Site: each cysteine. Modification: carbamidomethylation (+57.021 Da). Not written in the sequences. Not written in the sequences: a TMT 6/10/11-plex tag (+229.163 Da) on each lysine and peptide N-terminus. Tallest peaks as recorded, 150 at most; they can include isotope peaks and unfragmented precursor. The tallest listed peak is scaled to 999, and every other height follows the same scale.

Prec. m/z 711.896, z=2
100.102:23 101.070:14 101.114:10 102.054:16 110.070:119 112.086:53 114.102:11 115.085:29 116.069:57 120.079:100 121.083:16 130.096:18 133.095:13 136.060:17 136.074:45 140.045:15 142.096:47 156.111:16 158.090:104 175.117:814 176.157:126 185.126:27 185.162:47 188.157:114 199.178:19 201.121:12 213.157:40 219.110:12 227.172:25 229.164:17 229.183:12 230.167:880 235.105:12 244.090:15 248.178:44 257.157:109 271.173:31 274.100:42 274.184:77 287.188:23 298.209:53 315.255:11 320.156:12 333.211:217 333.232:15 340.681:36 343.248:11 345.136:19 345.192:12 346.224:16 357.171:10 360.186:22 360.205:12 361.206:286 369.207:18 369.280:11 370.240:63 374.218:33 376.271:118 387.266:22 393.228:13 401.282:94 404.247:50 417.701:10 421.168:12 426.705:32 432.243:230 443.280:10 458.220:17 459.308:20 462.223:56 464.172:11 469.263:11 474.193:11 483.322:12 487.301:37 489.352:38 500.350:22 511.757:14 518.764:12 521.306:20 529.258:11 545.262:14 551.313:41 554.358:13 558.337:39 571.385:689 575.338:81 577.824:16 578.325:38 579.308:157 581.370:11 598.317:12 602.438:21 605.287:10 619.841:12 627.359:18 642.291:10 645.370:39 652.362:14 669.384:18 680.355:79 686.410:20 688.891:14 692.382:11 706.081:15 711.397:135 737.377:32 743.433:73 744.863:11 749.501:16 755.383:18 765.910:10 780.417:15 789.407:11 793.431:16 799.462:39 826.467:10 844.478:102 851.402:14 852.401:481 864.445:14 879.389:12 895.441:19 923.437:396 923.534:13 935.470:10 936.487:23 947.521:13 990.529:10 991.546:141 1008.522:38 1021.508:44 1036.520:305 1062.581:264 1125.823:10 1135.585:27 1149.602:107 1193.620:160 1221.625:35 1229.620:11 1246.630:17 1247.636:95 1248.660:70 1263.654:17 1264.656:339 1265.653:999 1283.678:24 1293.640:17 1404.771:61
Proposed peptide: MAFTGDALLVR
Posterior probability: 99%
Elemental formula: C61[13C]4H108N15[15N]O17S
Cleavages seen: 10 of 10
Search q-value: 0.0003
Source protein: Persulfide dioxygenase ETHE1, mitochondrial (NEMVEDRAFT_v1g42493, A7T2J2)
Location: 126-136
Observed mass: 1421.777 Da
Order not fixed by the main ion series: none
Interpreted peaks: 112.086 [Imm-R-NH3], 120.079 [Imm-F], 121.083 [Imm-F iso1], 158.090 [y1-NH3], 175.117 [y1], 185.126 [int AL], 185.162 [int LV-CO], 199.178 [int LL-CO], 213.157 [int LV], 219.110 [int AF], 227.172 [int LL], 230.167 [tag ion], 244.090 [int GDA], 257.157 [y2-NH3], 274.100 [int TGD], 274.184 [y2], 298.209 [int ALL], 320.156 [int AFT], 333.211 [a1], 345.136 [int TGDA], 357.171 [int GDAL], 361.206 [b1], 370.240 [y3-NH3], 387.266 [y3], 404.247 [a2], 421.168 [int FTGD], 432.243 [b2], 483.322 [y4-NH3], 500.350 [y4], 551.313 [a3], 554.358 [y5-NH3], 571.385 [y5], 579.308 [b3], 652.362 [a4], 669.384 [y6-NH3], 680.355 [b4], 686.410 [y6], 737.377 [b5], 743.433 [y7], 826.467 [y8-H2O], 844.478 [y8], 852.401 [b6], 895.441 [a7], 923.437 [b7], 991.546 [y9], 1008.522 [a8], 1036.520 [b8], 1062.581 [y10], 1149.602 [b9], 1248.660 [b10]

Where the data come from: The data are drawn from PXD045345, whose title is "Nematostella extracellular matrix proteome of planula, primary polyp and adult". The sample was obtained from Nematostella vectensis. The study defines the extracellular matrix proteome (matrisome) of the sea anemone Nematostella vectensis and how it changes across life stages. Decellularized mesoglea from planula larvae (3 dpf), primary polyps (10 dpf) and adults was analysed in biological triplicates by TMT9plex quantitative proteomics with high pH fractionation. Proteins were proteolysed with trypsin. The experiment used Q Exactive as its mass spectrometer.